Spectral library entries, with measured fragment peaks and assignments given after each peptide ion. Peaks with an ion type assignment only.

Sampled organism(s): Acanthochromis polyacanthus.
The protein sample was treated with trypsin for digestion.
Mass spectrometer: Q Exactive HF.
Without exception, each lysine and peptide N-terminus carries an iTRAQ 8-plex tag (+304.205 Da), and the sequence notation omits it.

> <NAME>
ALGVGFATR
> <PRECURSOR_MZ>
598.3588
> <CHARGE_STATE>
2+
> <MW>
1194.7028
mz,Relative,assignment
112.087,9,immonium R-NH3
158.092,25,y1-NH3
175.119,94,y1
305.210,58,intact tag
348.252,16,a1
376.247,100,b1
489.333,26,b2
546.353,24,b3
551.292,15,y5
702.438,15,b5
707.386,57,y7
820.462,81,y8
849.505,11,b6
Chance of being right: 98%